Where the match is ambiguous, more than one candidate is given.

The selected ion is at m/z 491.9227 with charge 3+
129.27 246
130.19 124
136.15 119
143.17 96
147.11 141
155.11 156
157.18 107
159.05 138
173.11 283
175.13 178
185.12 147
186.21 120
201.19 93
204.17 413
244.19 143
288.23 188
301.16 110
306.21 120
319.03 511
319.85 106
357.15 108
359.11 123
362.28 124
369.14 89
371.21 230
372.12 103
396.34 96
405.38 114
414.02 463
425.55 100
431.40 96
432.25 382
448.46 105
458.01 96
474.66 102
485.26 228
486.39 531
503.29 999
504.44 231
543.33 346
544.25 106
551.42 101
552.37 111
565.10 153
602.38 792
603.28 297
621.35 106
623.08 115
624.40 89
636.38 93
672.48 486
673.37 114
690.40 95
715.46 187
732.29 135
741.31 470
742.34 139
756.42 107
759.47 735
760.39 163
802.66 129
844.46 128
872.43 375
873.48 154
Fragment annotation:
147.11	y1
204.17	y2
301.16	y3-H2O
319.03	y3
357.15	b3
432.25	y4
485.26	y5-H2O
503.29	y5
504.44	y5 isotope
543.33	b5
544.25	b5 isotope
602.38	y6
603.28	y6 isotope
715.46	y7
741.31	b7-H2O
742.34	b7-H2O isotope
759.47	b7
760.39	b7 isotope
872.43	b8
873.48	b8 isotope
Possible peptides: {"RAEEGESLVALDGK": "high"}
Modified residues: none | Precursor error: -0.6 ppm | Explained intensity: 51% | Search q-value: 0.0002 | Precursor neutral mass: 1472.746 Da

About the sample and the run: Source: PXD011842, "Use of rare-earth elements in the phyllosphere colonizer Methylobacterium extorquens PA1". Organism(s): Methylorubrum extorquens PA1. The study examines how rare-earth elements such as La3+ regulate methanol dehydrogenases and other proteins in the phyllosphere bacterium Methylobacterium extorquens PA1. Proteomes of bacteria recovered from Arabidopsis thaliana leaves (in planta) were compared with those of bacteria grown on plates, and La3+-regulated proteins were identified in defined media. Sample details: strain: PA1; material: bacterial cells; setting: in planta (Arabidopsis thaliana phyllosphere). The proteins underwent trypsin digestion. How were the spectra acquired? On Orbitrap Fusion, using HCD. Expect fragment mass errors of up to 0.5 m/z.